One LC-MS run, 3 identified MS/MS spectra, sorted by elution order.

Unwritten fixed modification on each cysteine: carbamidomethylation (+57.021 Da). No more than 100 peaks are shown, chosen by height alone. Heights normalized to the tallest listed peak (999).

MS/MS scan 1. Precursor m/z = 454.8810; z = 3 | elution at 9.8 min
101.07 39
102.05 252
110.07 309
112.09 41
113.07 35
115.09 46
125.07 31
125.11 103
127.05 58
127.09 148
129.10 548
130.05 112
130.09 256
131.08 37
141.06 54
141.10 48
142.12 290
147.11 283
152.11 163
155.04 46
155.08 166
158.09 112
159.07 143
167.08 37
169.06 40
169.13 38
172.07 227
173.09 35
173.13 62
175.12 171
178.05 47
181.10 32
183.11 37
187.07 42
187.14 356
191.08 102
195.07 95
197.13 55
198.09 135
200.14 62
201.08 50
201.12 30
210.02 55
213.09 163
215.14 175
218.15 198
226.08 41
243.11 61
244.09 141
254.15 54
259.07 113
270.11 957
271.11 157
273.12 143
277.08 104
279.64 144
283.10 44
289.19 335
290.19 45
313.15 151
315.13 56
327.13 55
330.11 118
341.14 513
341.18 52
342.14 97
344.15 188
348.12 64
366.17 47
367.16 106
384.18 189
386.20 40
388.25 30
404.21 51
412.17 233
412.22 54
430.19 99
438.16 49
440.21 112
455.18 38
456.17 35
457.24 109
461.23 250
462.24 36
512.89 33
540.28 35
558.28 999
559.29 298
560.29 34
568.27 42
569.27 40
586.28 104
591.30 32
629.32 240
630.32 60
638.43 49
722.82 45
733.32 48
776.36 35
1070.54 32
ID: LTGNAEM(ox)APGDAAK isolated at M+1
Estimated confidence: firm
Other contenders: -
Modifications: oxidation on M7 | Theoretical neutral mass: 1360.6293 Da | Intensity explained: 61% | Source protein: Large ribosomal subunit protein bL35 (rpmI, O88059) | Organism: Streptomyces coelicolor
Annotated peaks: 102.05 -> imm. E | 129.10 -> y1-H2O | 130.09 -> y1-NH3 | 147.11 -> y1 | 187.14 -> a2 | 197.13 -> b2-H2O | 200.14 -> y2-H2O | 201.12 -> y2-NH3 | 215.14 -> b2 | 218.15 -> y2 | 243.11 -> int GNA | 244.09 -> int GDA | 254.15 -> b3-H2O | 270.11 -> int PGD | 271.11 -> int PGD isotope | 273.12 -> int TGN | 279.64 -> y6(2+) | 289.19 -> y3 | 290.19 -> y3 isotope | 315.13 -> int NAE | 330.11 -> int AEM(ox)-H2O | 341.14 -> int APGD | 342.14 -> int APGD isotope | 344.15 -> int TGNA | 348.12 -> int AEM(ox) | 386.20 -> b4 | 404.21 -> y4 | 440.21 -> b5-NH3 | 457.24 -> b5 | 461.23 -> y5 | 462.24 -> y5 isotope | 540.28 -> y6-H2O | 558.28 -> y6 | 559.29 -> y6 isotope | 560.29 -> y6 2nd isotope | 568.27 -> b6-H2O | 586.28 -> b6 | 629.32 -> y7 | 630.32 -> y7 isotope | 733.32 -> b7 | 776.36 -> y8

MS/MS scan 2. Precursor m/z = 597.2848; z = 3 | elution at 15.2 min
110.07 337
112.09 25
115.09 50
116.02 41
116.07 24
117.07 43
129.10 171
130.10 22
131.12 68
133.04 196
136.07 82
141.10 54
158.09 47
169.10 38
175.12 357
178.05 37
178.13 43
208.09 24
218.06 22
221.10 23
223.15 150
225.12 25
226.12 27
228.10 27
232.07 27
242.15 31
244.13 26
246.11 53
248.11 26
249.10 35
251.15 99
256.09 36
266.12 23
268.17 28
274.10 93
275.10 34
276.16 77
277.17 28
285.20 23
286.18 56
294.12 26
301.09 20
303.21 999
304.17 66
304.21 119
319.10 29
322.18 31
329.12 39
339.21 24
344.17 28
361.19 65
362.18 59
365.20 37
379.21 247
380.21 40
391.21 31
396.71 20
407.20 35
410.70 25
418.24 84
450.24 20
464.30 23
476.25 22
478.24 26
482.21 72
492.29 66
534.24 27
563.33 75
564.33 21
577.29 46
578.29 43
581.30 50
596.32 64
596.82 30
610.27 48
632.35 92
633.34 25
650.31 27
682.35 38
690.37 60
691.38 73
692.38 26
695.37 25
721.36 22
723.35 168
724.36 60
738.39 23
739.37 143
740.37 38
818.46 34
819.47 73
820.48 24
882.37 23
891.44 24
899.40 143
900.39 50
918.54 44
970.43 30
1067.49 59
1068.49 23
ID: LQHIACPACGTYN(deam)KR
Estimated confidence: firm
Other contenders: -
Modifications: deamidation on N13 | Theoretical neutral mass: 1788.8400 Da | Intensity explained: 69% | Source protein: Large ribosomal subunit protein bL32A (rpmF1, Q9ZBQ8) | Organism: Streptomyces coelicolor
Annotated peaks: 110.07 -> imm. H | 112.09 -> imm. R-NH3 | 133.04 -> imm. C(cam) | 136.07 -> imm. Y | 141.10 -> int PA-CO | 158.09 -> y1-NH3 | 169.10 -> int PA | 175.12 -> y1 | 218.06 -> int CG | 223.15 -> int HI-CO | 225.12 -> b2-NH3 | 232.07 -> int AC | 242.15 -> b2 | 244.13 -> int N(deam)K | 251.15 -> int HI | 266.12 -> int QH | 285.20 -> y2-H2O | 286.18 -> y2-NH3 | 301.09 -> int CGT-H2O | 303.21 -> y2 | 304.21 -> y2 isotope | 319.10 -> int CGT | 322.18 -> int HIA | 329.12 -> int ACP | 361.19 -> b3-H2O | 362.18 -> b6(2+) | 379.21 -> b3 | 380.21 -> b3 isotope | 410.70 -> b7(2+) | 418.24 -> y3 | 450.24 -> int QHIA | 464.30 -> a4 | 482.21 -> int HIAC | 492.29 -> b4 | 534.24 -> y9(2+) | 563.33 -> b5 | 564.33 -> b5 isotope | 581.30 -> y4 | 682.35 -> y5 | 721.36 -> y6-H2O | 723.35 -> b6 | 724.36 -> b6 isotope | 739.37 -> y6 | 740.37 -> y6 isotope | 882.37 -> y7-NH3 | 891.44 -> b8 | 899.40 -> y7 | 900.39 -> y7 isotope | 970.43 -> y8 | 1067.49 -> y9 | 1068.49 -> y9 isotope

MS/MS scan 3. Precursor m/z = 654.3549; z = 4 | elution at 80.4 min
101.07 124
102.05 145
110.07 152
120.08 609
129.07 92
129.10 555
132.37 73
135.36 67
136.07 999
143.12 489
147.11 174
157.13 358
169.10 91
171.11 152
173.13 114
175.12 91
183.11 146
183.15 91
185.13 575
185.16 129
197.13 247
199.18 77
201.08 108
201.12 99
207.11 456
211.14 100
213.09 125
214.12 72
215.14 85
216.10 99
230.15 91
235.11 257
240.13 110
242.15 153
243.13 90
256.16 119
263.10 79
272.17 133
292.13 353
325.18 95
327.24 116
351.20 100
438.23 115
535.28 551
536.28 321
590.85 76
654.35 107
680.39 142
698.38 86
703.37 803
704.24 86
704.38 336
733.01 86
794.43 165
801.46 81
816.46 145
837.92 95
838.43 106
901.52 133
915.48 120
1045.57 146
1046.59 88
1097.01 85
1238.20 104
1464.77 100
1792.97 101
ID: LAAVLETLGASGAEGEVTKLPAPSGFK isolated at M+1
Estimated confidence: good
Other contenders: -
Modifications: none | Theoretical neutral mass: 2612.4061 Da | Intensity explained: 48% | Source protein: Probable cytosol aminopeptidase (pepA, Q9S2Q7) | Organism: Streptomyces coelicolor
Annotated peaks: 102.05 -> imm. E | 120.08 -> imm. F | 129.10 -> y1-H2O | 147.11 -> y1 | 157.13 -> a2 | 185.13 -> b2 | 216.10 -> int GAS | 242.15 -> int AAV | 256.16 -> b3 | 292.13 -> int SGF | 351.20 -> y3 | 438.23 -> y4 | 535.28 -> y5 | 536.28 -> y5 isotope | 680.39 -> b7-H2O | 703.37 -> y7 | 704.38 -> y7 isotope | 794.43 -> y16(2+) | 816.46 -> y8 | 837.92 -> y17(2+) | 838.43 -> y17(2+) isotope

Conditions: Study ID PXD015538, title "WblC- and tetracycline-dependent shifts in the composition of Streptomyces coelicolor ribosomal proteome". Sample from Streptomyces coelicolor A3(2). The study tests whether the antibiotic-responsive transcription factor WblC (WhiB7) changes the protein composition of ribosomes during tetracycline stress in Streptomyces coelicolor. 70S ribosome fractions from untreated wild type, tetracycline-treated wild type and tetracycline-treated ΔwblC cells were compared by label-free quantitative proteomics. Recorded for this sample: strain: A3(2); material: 70S ribosome fraction; genotype: wblC deletion mutant; treatment: tetracycline; dose: 0.25 µg/ml; time: 2 h. The peptides come from proteins digested with trypsin. Data were collected with HCD fragmentation on Q Exactive.